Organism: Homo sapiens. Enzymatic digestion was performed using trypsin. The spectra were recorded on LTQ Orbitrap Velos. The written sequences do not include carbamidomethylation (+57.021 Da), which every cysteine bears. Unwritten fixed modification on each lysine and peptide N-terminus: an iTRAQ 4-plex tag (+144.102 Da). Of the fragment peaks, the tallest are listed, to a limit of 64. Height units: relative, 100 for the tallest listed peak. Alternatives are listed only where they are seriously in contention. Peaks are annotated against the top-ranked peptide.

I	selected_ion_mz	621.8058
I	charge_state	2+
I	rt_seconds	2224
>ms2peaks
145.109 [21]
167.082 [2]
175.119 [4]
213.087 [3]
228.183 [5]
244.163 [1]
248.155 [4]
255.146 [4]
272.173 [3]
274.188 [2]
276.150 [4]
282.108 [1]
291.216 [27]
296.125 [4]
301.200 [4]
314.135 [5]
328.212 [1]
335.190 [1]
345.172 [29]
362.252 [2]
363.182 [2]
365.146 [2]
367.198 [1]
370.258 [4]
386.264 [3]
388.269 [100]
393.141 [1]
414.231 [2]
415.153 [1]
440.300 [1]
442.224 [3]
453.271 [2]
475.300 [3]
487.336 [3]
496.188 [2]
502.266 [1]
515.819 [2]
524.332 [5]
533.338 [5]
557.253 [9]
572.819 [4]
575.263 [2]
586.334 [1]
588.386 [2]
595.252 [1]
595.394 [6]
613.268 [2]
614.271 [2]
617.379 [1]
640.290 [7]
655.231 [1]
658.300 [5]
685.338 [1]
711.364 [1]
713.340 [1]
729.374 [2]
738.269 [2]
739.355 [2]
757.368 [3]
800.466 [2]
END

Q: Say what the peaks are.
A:
y1: 291.216
y2: 388.269
y3: 487.336
y4: 588.386
y6: 800.466
b1: 276.150
b4: 655.231
y1-NH3: 274.188
y2-H2O: 370.258
b2-H3PO4: 345.172
b3-H3PO4: 442.224
b4-H3PO4: 557.253
b5-H3PO4: 658.300
b5-H2O: 738.269
b6-H3PO4: 757.368
a1: 248.155
a2: 415.153
precursor-H3PO4++: 572.819
PD internal: 213.087
PDT-H2O internal: 296.125
PDT internal: 314.135
whole tag: 145.109

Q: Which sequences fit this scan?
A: MS(+79.97)PDTVPK
Estimated confidence: secure
Runners-up: none